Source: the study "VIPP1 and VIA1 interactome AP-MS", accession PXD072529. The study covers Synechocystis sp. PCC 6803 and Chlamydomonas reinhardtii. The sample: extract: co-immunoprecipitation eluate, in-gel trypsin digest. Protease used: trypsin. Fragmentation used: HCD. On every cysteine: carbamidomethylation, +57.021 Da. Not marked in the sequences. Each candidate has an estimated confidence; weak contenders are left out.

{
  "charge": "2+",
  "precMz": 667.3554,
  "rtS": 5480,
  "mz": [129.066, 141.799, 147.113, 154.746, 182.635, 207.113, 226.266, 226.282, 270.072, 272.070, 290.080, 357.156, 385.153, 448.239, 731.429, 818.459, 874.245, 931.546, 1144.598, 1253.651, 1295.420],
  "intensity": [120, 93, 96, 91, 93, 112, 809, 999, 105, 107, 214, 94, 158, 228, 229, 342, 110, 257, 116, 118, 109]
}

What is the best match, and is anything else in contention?
ECIISGLLSVDK, 99%

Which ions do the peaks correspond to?
147.113,y1
448.239,y4
731.429,y7
818.459,y8
931.546,y9
290.080,b2
272.070,b2-H2O
385.153,b3-H2O

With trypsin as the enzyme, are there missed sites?
Missed cleavages: none.

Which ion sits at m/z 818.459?
That's y8 at m/z 818.459, in other words the last 8 residues (SGLLSVDK), charge 1+.